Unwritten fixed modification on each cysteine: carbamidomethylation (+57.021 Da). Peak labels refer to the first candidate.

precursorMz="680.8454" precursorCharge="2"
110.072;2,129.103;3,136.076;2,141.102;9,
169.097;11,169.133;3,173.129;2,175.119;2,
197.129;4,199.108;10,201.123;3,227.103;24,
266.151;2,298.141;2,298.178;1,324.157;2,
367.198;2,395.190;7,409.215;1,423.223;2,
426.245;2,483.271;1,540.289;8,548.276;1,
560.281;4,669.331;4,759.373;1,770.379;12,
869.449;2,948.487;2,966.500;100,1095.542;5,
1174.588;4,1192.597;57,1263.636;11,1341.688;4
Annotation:
175.119,y1+
426.245,y4+
483.271,y5+
540.289,y6+
669.331,y7+
770.379,y8+
869.449,y9+
966.500,y10+
1095.542,y11+
548.276,y11++
1192.597,y12+
1263.636,y13+
169.097,b2+
266.151,b3+
395.190,b4+
409.215,y4-NH3+
948.487,y10-H2O+
1174.588,y12-H2O+
141.102,a2+
367.198,a4+
169.133,internal PV-CO
173.129,internal VT-CO
197.129,internal PV
199.108,internal PE-CO
201.123,internal VT
227.103,internal PE
298.141,internal APE
298.178,internal PVT
324.157,internal PEP
423.223,internal PEPV
First choice: PAPEPVTEGGPPGR
Chance of being right: 99%
Next best: none
Modified residues: none; Chemical formula: C59H93N17O20; Calculated mass: 1359.6783 Da; Precursor error: -1.5 ppm; Backbone bonds with an ion: 11 of 13; Peptide ends: one end was not made by the enzyme; Residues the ladder does not order: P11-G13

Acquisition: The sample material stems from Arabidopsis thaliana. Digestion of the proteins employed trypsin. Data acquired on Q Exactive HF. These are deconvoluted peaks, so an ion of higher charge, the precursor included, can appear at its 1+ m/z.